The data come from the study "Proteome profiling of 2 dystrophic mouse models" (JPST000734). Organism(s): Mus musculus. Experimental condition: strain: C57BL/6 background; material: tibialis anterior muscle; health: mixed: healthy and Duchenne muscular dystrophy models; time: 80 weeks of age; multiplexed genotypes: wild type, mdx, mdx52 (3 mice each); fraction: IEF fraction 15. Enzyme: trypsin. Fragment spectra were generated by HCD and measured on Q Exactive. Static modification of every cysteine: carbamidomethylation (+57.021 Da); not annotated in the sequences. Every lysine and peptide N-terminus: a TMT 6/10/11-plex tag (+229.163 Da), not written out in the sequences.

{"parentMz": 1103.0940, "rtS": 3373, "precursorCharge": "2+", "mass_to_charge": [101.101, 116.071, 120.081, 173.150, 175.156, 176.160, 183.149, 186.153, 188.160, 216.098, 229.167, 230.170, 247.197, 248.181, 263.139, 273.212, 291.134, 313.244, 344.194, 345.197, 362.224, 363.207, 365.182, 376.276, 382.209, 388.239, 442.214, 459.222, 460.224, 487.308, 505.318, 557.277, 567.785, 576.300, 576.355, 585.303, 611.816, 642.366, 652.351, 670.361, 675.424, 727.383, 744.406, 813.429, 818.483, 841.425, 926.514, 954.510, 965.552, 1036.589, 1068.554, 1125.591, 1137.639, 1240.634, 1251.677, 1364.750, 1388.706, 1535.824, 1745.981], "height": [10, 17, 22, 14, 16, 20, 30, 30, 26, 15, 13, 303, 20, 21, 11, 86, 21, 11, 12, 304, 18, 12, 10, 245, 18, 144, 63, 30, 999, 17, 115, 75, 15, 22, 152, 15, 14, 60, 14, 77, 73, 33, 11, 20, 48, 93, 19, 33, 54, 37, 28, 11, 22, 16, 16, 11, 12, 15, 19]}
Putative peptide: DDPIGNLNTAFE(+14.02)VAEK
Reliability: 90%
PTMs: methylation on E12 | Molecular formula: C92[13C]8H159N21[15N]2O32 | Explained intensity: 82% | Bonds covered: 15 of 15 | Residues the ladder does not order: none
Annotation: 120.081 = F immonium, 216.098 = internal-NT, 230.170 = tag ion, 263.139 = internal-FE(+14.02)-28, 291.134 = internal-FE(+14.02), 345.197 = b1, 376.276 = y1, 382.209 = internal-PIGN, 442.214 = b2-18, 460.224 = b2, 487.308 = y2-18, 505.318 = y2, 557.277 = b3, 576.355 = y3, 642.366 = a4, 652.351 = b4-18, 670.361 = b4, 675.424 = y4, 727.383 = b5, 813.429 = a6, 818.483 = y5, 841.425 = b6, 926.514 = a7, 954.510 = b7, 965.552 = y6, 1036.589 = y7, 1068.554 = b8, 1137.639 = y8, 1240.634 = b10, 1251.677 = y9, 1364.750 = y10, 1535.824 = y12